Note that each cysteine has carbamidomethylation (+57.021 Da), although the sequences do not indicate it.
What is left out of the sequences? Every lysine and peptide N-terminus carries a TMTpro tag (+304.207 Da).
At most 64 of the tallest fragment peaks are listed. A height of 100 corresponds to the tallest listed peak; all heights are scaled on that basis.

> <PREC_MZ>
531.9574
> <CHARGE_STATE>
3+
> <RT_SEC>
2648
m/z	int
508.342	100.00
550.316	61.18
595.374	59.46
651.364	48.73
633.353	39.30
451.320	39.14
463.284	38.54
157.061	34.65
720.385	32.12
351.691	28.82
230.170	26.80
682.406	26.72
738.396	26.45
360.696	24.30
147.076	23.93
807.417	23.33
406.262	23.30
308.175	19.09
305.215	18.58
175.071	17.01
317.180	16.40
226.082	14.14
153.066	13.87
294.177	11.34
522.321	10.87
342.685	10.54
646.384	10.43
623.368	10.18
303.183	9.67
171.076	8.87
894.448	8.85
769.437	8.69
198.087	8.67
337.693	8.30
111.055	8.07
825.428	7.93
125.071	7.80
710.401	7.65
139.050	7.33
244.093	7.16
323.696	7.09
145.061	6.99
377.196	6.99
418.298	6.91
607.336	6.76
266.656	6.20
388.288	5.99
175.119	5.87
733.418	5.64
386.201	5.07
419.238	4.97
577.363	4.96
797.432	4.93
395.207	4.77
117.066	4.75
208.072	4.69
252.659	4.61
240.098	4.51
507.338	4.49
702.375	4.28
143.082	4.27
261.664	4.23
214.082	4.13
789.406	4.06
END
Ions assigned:
  451.32 y1
  508.34 y2
  595.37 y3
  682.41 y4
  769.44 y5
  406.26 b1
  463.28 b2
  550.32 b3
  651.36 b4
  738.40 b5
  825.43 b6
  577.36 y3-H2O
  633.35 b4-H2O
  720.39 b5-H2O
  807.42 b6-H2O
  894.45 b7-H2O
  522.32 a3
  623.37 a4
  710.40 a5
  797.43 prec++
  117.07 GS-CO internal
  145.06 GS internal
  147.08 SS-CO internal
  157.06 SS-H2O internal
  175.07 SS internal
  305.22 tag ion
Best match: TGSTSSSSSGK
Conf.: 0.99
Molecular formula: C52[13C]14H114N14[15N]4O26
Precursor mass error: +0.1 ppm
Bonds covered: 10 of 10
Order taken from the database: none

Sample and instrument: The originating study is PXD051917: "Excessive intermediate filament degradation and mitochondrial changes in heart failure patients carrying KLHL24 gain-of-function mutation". Sample from Homo sapiens. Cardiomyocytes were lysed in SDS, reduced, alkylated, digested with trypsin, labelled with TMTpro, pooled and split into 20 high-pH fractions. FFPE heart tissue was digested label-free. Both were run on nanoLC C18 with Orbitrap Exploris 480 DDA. The peptides come from proteins digested with trypsin. Peptides were fragmented with HCD and the spectra were recorded on Orbitrap Exploris 480.